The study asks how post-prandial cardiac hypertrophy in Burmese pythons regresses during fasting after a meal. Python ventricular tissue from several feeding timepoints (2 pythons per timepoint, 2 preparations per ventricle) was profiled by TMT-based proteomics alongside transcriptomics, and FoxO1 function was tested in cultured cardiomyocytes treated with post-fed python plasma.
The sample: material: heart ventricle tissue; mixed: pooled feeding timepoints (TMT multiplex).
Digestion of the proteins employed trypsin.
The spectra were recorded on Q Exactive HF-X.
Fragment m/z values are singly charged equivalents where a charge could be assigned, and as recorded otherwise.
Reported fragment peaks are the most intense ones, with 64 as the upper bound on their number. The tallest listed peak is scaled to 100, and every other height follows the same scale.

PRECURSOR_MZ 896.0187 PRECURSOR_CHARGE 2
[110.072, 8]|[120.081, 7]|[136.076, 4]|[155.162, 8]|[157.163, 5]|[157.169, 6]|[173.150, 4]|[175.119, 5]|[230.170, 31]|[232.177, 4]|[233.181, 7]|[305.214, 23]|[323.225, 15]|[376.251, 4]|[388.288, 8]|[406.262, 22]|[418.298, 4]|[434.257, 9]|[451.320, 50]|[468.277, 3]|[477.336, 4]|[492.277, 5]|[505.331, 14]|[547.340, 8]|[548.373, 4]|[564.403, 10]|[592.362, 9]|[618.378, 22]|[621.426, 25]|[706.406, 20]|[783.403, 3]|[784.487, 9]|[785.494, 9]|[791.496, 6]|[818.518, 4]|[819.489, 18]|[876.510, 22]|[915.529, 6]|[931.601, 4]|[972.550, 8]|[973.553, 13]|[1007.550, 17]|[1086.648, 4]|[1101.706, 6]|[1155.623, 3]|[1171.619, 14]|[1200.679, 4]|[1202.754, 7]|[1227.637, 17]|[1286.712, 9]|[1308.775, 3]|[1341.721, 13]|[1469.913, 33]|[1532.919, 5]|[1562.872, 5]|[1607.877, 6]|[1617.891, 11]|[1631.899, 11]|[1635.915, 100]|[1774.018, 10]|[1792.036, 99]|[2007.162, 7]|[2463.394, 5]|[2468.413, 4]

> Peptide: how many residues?
Length: 11 residues.

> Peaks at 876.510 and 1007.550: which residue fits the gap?
The gap is 131.040, which matches methionine (M), residue mass 131.040.

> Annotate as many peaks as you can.
y1 +K[+304.2071] at 451.320; y2 +I at 564.403; y3 +G at 621.426; y4 +Y at 784.487; y5 +M at 915.529; y6 +G at 972.550; y9 +SNL at 1286.712; b1 +[+304.2071]-T at 406.262; b2 +V at 505.331; b3 +S at 592.362; b4 +N at 706.406; b5 +L at 819.489; b6 +G at 876.510; b7 +M at 1007.550; b9 +YG at 1227.637; a2 at 477.336; a5 at 791.496; imm. Y at 136.076; whole tag at 305.214

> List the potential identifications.
[+304.2071]-TVSNLGMYGIK[+304.2071]
Posterior probability: 99%

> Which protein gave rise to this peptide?
Acetyltransferase component of pyruvate dehydrogenase complex (DLAT, A0A9F5ITD0), residues 463 to 473.

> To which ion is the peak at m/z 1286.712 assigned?
mz=1286.712; ion=y9; description=the last 9 residues (SNLGMYGIK), charge 1+

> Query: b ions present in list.
b1, b2, b3, b4, b5, b6, b7 and b9.

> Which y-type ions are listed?
y1, y2, y3, y4, y5, y6 and y9.